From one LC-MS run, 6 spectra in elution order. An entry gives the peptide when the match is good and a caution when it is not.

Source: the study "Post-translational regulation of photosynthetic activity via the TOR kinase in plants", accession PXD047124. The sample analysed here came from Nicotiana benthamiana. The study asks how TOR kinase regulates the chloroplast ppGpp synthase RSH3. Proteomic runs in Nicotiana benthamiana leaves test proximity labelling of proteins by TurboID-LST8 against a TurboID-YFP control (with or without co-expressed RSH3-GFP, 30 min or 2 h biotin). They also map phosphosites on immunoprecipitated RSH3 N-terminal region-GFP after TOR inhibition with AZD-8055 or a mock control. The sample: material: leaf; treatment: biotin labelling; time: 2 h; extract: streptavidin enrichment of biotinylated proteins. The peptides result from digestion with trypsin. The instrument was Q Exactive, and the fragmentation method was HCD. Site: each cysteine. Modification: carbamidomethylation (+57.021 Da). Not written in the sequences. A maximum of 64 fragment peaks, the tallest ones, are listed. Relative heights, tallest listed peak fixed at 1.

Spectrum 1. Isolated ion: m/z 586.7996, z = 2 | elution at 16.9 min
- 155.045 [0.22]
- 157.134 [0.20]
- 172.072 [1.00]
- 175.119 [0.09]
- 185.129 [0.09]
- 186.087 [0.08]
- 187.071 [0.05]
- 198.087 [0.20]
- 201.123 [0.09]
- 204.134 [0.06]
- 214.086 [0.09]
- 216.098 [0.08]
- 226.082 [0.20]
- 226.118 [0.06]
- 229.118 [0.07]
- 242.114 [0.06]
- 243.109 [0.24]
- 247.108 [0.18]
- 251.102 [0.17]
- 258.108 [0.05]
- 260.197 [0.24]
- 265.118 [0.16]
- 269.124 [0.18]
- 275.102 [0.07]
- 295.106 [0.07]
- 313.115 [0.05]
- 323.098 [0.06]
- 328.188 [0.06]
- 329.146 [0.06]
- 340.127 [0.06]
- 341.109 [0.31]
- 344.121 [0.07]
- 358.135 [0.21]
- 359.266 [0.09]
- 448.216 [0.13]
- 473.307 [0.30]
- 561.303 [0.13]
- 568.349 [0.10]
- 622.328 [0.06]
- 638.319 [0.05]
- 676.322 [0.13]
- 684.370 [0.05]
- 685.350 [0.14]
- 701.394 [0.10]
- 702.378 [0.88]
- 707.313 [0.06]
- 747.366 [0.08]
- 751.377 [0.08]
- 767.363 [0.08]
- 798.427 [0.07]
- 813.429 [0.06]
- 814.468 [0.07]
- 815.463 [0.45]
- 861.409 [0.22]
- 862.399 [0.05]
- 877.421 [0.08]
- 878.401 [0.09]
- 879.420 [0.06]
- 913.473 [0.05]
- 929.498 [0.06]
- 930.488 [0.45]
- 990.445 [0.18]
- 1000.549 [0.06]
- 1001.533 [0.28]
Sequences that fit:
* GNADINN[+0.9840]NVLK	fair
* GNADIN[+0.9840]NNVLK	speculative
* GNADINNN[+0.9840]VLK	speculative
Same sequence; the site is what is uncertain.
Neutral mass: 1171.585 Da
Peak assignments, assuming the first:
- 155.045 [0.22] b2-NH3
- 157.134 [0.20] n/a
- 172.072 [1.00] b2
- 175.119 [0.09] n/a
- 185.129 [0.09] n/a
- 186.087 [0.08] NA internal
- 187.071 [0.05] AD internal
- 198.087 [0.20] n/a
- 201.123 [0.09] DI-CO internal
- 204.134 [0.06] n/a
- 214.086 [0.09] n/a
- 216.098 [0.08] n/a
- 226.082 [0.20] b3-NH3
- 226.118 [0.06] n/a
- 229.118 [0.07] DI internal
- 242.114 [0.06] n/a
- 243.109 [0.24] b3
- 247.108 [0.18] n/a
- 251.102 [0.17] n/a
- 258.108 [0.05] n/a
- 260.197 [0.24] y2
- 265.118 [0.16] n/a
- 269.124 [0.18] n/a
- 275.102 [0.07] n/a
- 295.106 [0.07] n/a
- 313.115 [0.05] n/a
- 323.098 [0.06] n/a
- 328.188 [0.06] n/a
- 329.146 [0.06] N[+0.9840]NV internal
- 340.127 [0.06] b4-H2O
- 341.109 [0.31] b4-NH3
- 344.121 [0.07] NN[+0.9840]N internal
- 358.135 [0.21] b4
- 359.266 [0.09] y3
- 448.216 [0.13] n/a
- 473.307 [0.30] y4
- 561.303 [0.13] n/a
- 568.349 [0.10] n/a
- 622.328 [0.06] n/a
- 638.319 [0.05] n/a
- 676.322 [0.13] n/a
- 684.370 [0.05] n/a
- 685.350 [0.14] y6-NH3
- 701.394 [0.10] n/a
- 702.378 [0.88] y6
- 707.313 [0.06] n/a
- 747.366 [0.08] n/a
- 751.377 [0.08] n/a
- 767.363 [0.08] n/a
- 798.427 [0.07] n/a
- 813.429 [0.06] n/a
- 814.468 [0.07] n/a
- 815.463 [0.45] y7
- 861.409 [0.22] n/a
- 862.399 [0.05] n/a
- 877.421 [0.08] n/a
- 878.401 [0.09] n/a
- 879.420 [0.06] n/a
- 913.473 [0.05] n/a
- 929.498 [0.06] n/a
- 930.488 [0.45] y8
- 990.445 [0.18] n/a
- 1000.549 [0.06] n/a
- 1001.533 [0.28] y9

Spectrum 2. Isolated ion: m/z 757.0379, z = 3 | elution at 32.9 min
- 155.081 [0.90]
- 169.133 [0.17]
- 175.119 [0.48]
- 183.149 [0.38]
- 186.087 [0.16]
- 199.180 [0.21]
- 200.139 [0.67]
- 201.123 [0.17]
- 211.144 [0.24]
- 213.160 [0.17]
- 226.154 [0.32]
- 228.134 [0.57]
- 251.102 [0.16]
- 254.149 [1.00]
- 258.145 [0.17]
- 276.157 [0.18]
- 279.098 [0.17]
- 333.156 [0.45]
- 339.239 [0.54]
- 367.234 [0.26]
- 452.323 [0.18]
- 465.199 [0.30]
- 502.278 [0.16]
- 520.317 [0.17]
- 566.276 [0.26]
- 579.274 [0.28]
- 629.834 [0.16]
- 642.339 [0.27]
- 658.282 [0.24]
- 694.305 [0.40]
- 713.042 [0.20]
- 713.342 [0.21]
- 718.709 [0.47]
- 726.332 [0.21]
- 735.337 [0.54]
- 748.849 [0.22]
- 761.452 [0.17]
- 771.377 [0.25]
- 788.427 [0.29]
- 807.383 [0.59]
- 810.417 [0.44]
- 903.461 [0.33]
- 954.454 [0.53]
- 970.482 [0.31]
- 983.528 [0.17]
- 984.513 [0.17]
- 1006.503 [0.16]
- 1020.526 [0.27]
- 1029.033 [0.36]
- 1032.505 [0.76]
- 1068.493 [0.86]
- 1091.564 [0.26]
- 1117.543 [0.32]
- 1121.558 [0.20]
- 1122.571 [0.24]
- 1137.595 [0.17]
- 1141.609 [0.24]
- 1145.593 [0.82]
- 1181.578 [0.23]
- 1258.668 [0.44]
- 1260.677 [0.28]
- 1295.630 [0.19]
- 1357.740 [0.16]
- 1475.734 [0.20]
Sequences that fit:
* SDGTTTAGTASQVSDGAAAVLLM[+15.9949]K via the M+1 peak	tentative
Neutral mass: 2268.092 Da (M+1 peak)
Peak assignments:
- 155.081 [0.90] n/a
- 169.133 [0.17] n/a
- 175.119 [0.48] n/a
- 183.149 [0.38] n/a
- 186.087 [0.16] n/a
- 199.180 [0.21] n/a
- 200.139 [0.67] n/a
- 201.123 [0.17] n/a
- 211.144 [0.24] n/a
- 213.160 [0.17] n/a
- 226.154 [0.32] n/a
- 228.134 [0.57] n/a
- 251.102 [0.16] n/a
- 254.149 [1.00] n/a
- 258.145 [0.17] n/a
- 276.157 [0.18] n/a
- 279.098 [0.17] n/a
- 333.156 [0.45] n/a
- 339.239 [0.54] n/a
- 367.234 [0.26] n/a
- 452.323 [0.18] n/a
- 465.199 [0.30] n/a
- 502.278 [0.16] n/a
- 520.317 [0.17] y4
- 566.276 [0.26] n/a
- 579.274 [0.28] n/a
- 629.834 [0.16] n/a
- 642.339 [0.27] n/a
- 658.282 [0.24] n/a
- 694.305 [0.40] n/a
- 713.042 [0.20] n/a
- 713.342 [0.21] n/a
- 718.709 [0.47] n/a
- 726.332 [0.21] n/a
- 735.337 [0.54] n/a
- 748.849 [0.22] n/a
- 761.452 [0.17] y7
- 771.377 [0.25] n/a
- 788.427 [0.29] n/a
- 807.383 [0.59] n/a
- 810.417 [0.44] n/a
- 903.461 [0.33] n/a
- 954.454 [0.53] n/a
- 970.482 [0.31] n/a
- 983.528 [0.17] n/a
- 984.513 [0.17] n/a
- 1006.503 [0.16] n/a
- 1020.526 [0.27] n/a
- 1029.033 [0.36] n/a
- 1032.505 [0.76] n/a
- 1068.493 [0.86] n/a
- 1091.564 [0.26] y11
- 1117.543 [0.32] n/a
- 1121.558 [0.20] n/a
- 1122.571 [0.24] n/a
- 1137.595 [0.17] n/a
- 1141.609 [0.24] n/a
- 1145.593 [0.82] n/a
- 1181.578 [0.23] n/a
- 1258.668 [0.44] n/a
- 1260.677 [0.28] n/a
- 1295.630 [0.19] n/a
- 1357.740 [0.16] n/a
- 1475.734 [0.20] n/a

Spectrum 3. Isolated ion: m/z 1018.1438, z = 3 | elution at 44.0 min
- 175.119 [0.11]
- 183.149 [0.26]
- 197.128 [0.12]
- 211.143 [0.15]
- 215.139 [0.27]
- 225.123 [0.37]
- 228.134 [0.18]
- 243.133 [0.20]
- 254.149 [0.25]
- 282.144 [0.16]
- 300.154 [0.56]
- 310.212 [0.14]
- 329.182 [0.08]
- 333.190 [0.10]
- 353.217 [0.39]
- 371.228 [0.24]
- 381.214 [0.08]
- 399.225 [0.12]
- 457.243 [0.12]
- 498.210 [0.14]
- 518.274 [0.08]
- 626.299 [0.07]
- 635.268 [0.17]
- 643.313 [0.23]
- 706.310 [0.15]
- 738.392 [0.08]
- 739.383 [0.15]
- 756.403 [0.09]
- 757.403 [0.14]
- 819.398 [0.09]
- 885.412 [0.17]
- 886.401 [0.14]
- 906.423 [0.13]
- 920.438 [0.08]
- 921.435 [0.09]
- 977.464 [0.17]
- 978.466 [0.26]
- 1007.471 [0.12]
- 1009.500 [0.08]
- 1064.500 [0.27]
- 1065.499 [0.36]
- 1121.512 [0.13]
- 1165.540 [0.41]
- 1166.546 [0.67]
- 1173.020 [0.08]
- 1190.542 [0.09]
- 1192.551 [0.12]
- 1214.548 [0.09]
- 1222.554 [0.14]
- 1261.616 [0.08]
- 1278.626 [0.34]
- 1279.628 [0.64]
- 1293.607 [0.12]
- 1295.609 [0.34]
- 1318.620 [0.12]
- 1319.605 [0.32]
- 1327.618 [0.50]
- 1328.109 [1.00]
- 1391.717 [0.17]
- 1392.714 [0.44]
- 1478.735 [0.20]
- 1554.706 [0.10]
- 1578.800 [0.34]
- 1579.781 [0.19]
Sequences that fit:
* ELGVPIEMHDYLTGGFTANTSLAHYCR	fair
Neutral mass: 3051.410 Da
Peak assignments:
- 175.119 [0.11] y1
- 183.149 [0.26] n/a
- 197.128 [0.12] n/a
- 211.143 [0.15] n/a
- 215.139 [0.27] a2
- 225.123 [0.37] b2-H2O
- 228.134 [0.18] n/a
- 243.133 [0.20] b2
- 254.149 [0.25] GVP internal
- 282.144 [0.16] b3-H2O
- 300.154 [0.56] b3
- 310.212 [0.14] VPI internal
- 329.182 [0.08] LTGG internal
- 333.190 [0.10] n/a
- 353.217 [0.39] n/a
- 371.228 [0.24] a4
- 381.214 [0.08] b4-H2O
- 399.225 [0.12] b4
- 457.243 [0.12] n/a
- 498.210 [0.14] y3
- 518.274 [0.08] n/a
- 626.299 [0.07] n/a
- 635.268 [0.17] y4
- 643.313 [0.23] n/a
- 706.310 [0.15] y5
- 738.392 [0.08] b7
- 739.383 [0.15] n/a
- 756.403 [0.09] n/a
- 757.403 [0.14] n/a
- 819.398 [0.09] y6
- 885.412 [0.17] n/a
- 886.401 [0.14] n/a
- 906.423 [0.13] y7
- 920.438 [0.08] n/a
- 921.435 [0.09] n/a
- 977.464 [0.17] n/a
- 978.466 [0.26] n/a
- 1007.471 [0.12] y8
- 1009.500 [0.08] n/a
- 1064.500 [0.27] n/a
- 1065.499 [0.36] b20-NH3^2+
- 1121.512 [0.13] b10
- 1165.540 [0.41] b22-NH3^2+
- 1166.546 [0.67] n/a
- 1173.020 [0.08] n/a
- 1190.542 [0.09] n/a
- 1192.551 [0.12] y10
- 1214.548 [0.09] n/a
- 1222.554 [0.14] y21^2+
- 1261.616 [0.08] n/a
- 1278.626 [0.34] n/a
- 1279.628 [0.64] n/a
- 1293.607 [0.12] y11
- 1295.609 [0.34] n/a
- 1318.620 [0.12] y23-H2O^2+
- 1319.605 [0.32] n/a
- 1327.618 [0.50] y23^2+
- 1328.109 [1.00] y23^2+ 13C
- 1391.717 [0.17] n/a
- 1392.714 [0.44] n/a
- 1478.735 [0.20] n/a
- 1554.706 [0.10] y14
- 1578.800 [0.34] n/a
- 1579.781 [0.19] n/a

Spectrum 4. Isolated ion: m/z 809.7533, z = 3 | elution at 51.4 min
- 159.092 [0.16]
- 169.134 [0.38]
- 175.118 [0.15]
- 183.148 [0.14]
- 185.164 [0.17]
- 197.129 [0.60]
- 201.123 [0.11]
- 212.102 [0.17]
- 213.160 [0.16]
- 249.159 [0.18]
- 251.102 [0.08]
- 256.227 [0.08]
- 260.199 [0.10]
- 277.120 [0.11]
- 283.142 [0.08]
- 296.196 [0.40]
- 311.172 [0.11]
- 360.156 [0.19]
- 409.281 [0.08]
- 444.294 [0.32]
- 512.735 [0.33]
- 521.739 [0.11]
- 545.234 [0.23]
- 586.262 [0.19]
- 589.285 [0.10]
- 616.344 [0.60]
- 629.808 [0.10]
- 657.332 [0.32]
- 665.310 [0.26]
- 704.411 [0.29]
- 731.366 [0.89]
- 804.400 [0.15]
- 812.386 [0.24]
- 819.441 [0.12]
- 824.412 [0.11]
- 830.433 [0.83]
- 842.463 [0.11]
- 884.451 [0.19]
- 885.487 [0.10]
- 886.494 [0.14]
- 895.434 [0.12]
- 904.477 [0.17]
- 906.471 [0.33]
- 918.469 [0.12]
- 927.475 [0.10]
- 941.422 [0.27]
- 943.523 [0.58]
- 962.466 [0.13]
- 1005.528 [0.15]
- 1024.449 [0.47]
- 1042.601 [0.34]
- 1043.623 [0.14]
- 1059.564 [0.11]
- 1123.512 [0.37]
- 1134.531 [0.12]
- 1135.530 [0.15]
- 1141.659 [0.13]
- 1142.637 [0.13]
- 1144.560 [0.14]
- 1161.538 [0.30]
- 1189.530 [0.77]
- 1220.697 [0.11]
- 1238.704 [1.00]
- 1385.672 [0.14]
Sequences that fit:
* RM[+15.9949]P[+15.9949]TFFETFPVVLVDGDGIVR	fair
Neutral mass: 2426.238 Da
Peak assignments:
- 159.092 [0.16] n/a
- 169.134 [0.38] PV-CO internal
- 175.118 [0.15] y1
- 183.148 [0.14] n/a
- 185.164 [0.17] VL-CO internal
- 197.129 [0.60] PV internal
- 201.123 [0.11] n/a
- 212.102 [0.17] n/a
- 213.160 [0.16] VL internal
- 249.159 [0.18] n/a
- 251.102 [0.08] n/a
- 256.227 [0.08] n/a
- 260.199 [0.10] n/a
- 277.120 [0.11] FE internal
- 283.142 [0.08] n/a
- 296.196 [0.40] PVV internal
- 311.172 [0.11] n/a
- 360.156 [0.19] n/a
- 409.281 [0.08] PVVL internal
- 444.294 [0.32] y4
- 512.735 [0.33] b8-H2O^2+
- 521.739 [0.11] b8^2+
- 545.234 [0.23] n/a
- 586.262 [0.19] b9-H2O^2+
- 589.285 [0.10] n/a
- 616.344 [0.60] y6
- 629.808 [0.10] n/a
- 657.332 [0.32] n/a
- 665.310 [0.26] b5
- 704.411 [0.29] n/a
- 731.366 [0.89] y7
- 804.400 [0.15] n/a
- 812.386 [0.24] b6
- 819.441 [0.12] n/a
- 824.412 [0.11] n/a
- 830.433 [0.83] y8
- 842.463 [0.11] n/a
- 884.451 [0.19] n/a
- 885.487 [0.10] n/a
- 886.494 [0.14] n/a
- 895.434 [0.12] n/a
- 904.477 [0.17] n/a
- 906.471 [0.33] b15^2+
- 918.469 [0.12] n/a
- 927.475 [0.10] n/a
- 941.422 [0.27] b7
- 943.523 [0.58] y9
- 962.466 [0.13] n/a
- 1005.528 [0.15] n/a
- 1024.449 [0.47] b8-H2O
- 1042.601 [0.34] y10
- 1043.623 [0.14] n/a
- 1059.564 [0.11] n/a
- 1123.512 [0.37] n/a
- 1134.531 [0.12] n/a
- 1135.530 [0.15] n/a
- 1141.659 [0.13] y11
- 1142.637 [0.13] n/a
- 1144.560 [0.14] n/a
- 1161.538 [0.30] a9
- 1189.530 [0.77] b9
- 1220.697 [0.11] y12-H2O
- 1238.704 [1.00] y12
- 1385.672 [0.14] b11

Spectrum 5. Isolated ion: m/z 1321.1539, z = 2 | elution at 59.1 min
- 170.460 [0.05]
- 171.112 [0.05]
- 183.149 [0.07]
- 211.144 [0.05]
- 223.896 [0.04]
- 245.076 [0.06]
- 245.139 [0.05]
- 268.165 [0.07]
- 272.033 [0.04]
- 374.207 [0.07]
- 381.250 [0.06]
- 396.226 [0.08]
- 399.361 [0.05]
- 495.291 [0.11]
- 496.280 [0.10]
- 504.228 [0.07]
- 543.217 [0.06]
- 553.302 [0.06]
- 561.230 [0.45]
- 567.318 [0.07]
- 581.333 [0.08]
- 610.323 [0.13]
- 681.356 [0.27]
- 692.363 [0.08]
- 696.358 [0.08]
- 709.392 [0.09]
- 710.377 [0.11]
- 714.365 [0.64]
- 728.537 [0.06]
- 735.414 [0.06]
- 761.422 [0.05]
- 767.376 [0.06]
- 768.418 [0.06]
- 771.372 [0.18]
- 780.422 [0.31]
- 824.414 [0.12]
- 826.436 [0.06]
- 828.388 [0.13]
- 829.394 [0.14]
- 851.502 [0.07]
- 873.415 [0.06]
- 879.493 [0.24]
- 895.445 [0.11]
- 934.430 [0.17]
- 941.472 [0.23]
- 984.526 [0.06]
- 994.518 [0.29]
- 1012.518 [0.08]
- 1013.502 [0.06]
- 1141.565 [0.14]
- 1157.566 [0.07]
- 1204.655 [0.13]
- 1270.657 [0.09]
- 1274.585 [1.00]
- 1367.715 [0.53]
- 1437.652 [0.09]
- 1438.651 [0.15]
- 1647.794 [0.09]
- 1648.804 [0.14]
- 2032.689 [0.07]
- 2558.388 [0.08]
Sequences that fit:
* VAGGPLGEVVDPLYPGGSFDPLGLAED	good
Neutral mass: 2640.293 Da; Order not fixed by the main ion series: V1-A2, G3-L6, G7-E8, P12-L13, P15-F19, P21-L22, G23-D27
Peak assignments:
- 170.460 [0.05] n/a
- 171.112 [0.05] b2
- 183.149 [0.07] PL-CO internal
- 211.144 [0.05] PL internal
- 223.896 [0.04] n/a
- 245.076 [0.06] y2-H2O
- 245.139 [0.05] n/a
- 268.165 [0.07] GPL internal
- 272.033 [0.04] n/a
- 374.207 [0.07] PLY internal
- 381.250 [0.06] PLGL internal
- 396.226 [0.08] n/a
- 399.361 [0.05] n/a
- 495.291 [0.11] b6
- 496.280 [0.10] n/a
- 504.228 [0.07] y5
- 543.217 [0.06] n/a
- 553.302 [0.06] n/a
- 561.230 [0.45] PGGSFD internal
- 567.318 [0.07] n/a
- 581.333 [0.08] n/a
- 610.323 [0.13] n/a
- 681.356 [0.27] b8
- 692.363 [0.08] n/a
- 696.358 [0.08] y7-H2O
- 709.392 [0.09] n/a
- 710.377 [0.11] n/a
- 714.365 [0.64] y7
- 728.537 [0.06] n/a
- 735.414 [0.06] n/a
- 761.422 [0.05] n/a
- 767.376 [0.06] n/a
- 768.418 [0.06] n/a
- 771.372 [0.18] n/a
- 780.422 [0.31] b9
- 824.414 [0.12] n/a
- 826.436 [0.06] n/a
- 828.388 [0.13] n/a
- 829.394 [0.14] y8
- 851.502 [0.07] a10
- 873.415 [0.06] n/a
- 879.493 [0.24] b10
- 895.445 [0.11] n/a
- 934.430 [0.17] n/a
- 941.472 [0.23] n/a
- 984.526 [0.06] n/a
- 994.518 [0.29] b11
- 1012.518 [0.08] n/a
- 1013.502 [0.06] n/a
- 1141.565 [0.14] n/a
- 1157.566 [0.07] n/a
- 1204.655 [0.13] b13
- 1270.657 [0.09] n/a
- 1274.585 [1.00] y13
- 1367.715 [0.53] b14
- 1437.652 [0.09] y14
- 1438.651 [0.15] y14 13C
- 1647.794 [0.09] y16
- 1648.804 [0.14] y16 13C
- 2032.689 [0.07] n/a
- 2558.388 [0.08] n/a

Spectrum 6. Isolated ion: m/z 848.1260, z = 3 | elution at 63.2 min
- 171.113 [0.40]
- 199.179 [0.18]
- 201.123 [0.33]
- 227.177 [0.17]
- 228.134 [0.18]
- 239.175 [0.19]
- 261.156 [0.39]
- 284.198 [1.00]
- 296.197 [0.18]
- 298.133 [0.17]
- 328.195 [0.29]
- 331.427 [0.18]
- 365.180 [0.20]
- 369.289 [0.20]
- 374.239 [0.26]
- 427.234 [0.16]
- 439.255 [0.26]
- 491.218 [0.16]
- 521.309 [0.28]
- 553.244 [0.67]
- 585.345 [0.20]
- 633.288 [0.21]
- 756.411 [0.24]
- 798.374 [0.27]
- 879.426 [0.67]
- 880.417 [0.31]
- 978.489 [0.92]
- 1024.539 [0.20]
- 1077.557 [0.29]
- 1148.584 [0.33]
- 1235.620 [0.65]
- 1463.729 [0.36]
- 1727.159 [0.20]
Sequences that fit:
* GILLGMGNPLLDISAVVDQDFLNK	firm
Neutral mass: 2541.356 Da; Order not fixed by the main ion series: G1-I2, L4-M6, G7-N8, P9-L11, D12-I13, D18-D20, N23-K24
Peak assignments:
- 171.113 [0.40] b2
- 199.179 [0.18] IL-CO internal
- 201.123 [0.33] IS internal
- 227.177 [0.17] IL internal
- 228.134 [0.18] LN internal
- 239.175 [0.19] n/a
- 261.156 [0.39] y2
- 284.198 [1.00] b3
- 296.197 [0.18] n/a
- 298.133 [0.17] n/a
- 328.195 [0.29] n/a
- 331.427 [0.18] n/a
- 365.180 [0.20] n/a
- 369.289 [0.20] n/a
- 374.239 [0.26] y3
- 427.234 [0.16] n/a
- 439.255 [0.26] PLLD internal
- 491.218 [0.16] n/a
- 521.309 [0.28] y4
- 553.244 [0.67] n/a
- 585.345 [0.20] b6
- 633.288 [0.21] n/a
- 756.411 [0.24] b8
- 798.374 [0.27] n/a
- 879.426 [0.67] y7
- 880.417 [0.31] n/a
- 978.489 [0.92] y8
- 1024.539 [0.20] n/a
- 1077.557 [0.29] y9
- 1148.584 [0.33] y10
- 1235.620 [0.65] y11
- 1463.729 [0.36] y13
- 1727.159 [0.20] n/a